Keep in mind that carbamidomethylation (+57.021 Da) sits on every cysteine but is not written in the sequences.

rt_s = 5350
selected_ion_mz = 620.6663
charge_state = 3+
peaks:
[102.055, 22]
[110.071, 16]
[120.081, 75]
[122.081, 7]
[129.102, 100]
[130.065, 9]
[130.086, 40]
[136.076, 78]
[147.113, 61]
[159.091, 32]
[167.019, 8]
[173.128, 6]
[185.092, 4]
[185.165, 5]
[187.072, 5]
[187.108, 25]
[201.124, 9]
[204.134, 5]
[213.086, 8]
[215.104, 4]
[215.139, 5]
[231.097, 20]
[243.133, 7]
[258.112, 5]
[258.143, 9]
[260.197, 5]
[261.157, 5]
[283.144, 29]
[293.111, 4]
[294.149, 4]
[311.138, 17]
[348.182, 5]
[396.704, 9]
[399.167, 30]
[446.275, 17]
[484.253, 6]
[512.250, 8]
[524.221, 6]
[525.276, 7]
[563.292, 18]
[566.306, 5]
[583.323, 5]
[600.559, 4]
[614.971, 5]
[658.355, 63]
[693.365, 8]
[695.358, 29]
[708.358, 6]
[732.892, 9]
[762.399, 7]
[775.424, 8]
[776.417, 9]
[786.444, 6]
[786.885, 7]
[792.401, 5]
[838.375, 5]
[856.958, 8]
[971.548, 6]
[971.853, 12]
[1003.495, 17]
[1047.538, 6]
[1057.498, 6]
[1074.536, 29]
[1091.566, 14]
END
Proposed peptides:
- FYVREPPNAKPDWLK | high
PTMs: none; Mass error: +2.2 ppm; Bond coverage: 11 of 14; Order not shown by the fragments: V3-R4, P7-N8, P11-D12
Marked peaks:
102.055  E immonium
120.081  F immonium
129.102  y1-H2O
130.086  y1-NH3
136.076  Y immonium
147.113  y1
159.091  W immonium
185.092  int(PD-CO)
213.086  int(PD)
260.197  y2
283.144  a2
311.138  b2
348.182  b5(2+)
396.704  b6(2+)
399.167  int(PDW)
446.275  y3
512.250  int(PDWL)
566.306  b4
583.323  y10(2+)
658.355  y5
695.358  b5
775.424  y13(2+)
786.444  y6
792.401  b6
856.958  y14(2+)
1003.495  b8
1057.498  b9-NH3
1074.536  b9

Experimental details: Organism: Homo sapiens. The sample: method: Q Exactive, LC-MS/MS. Digest: trypsin. Fragmentation technique: HCD.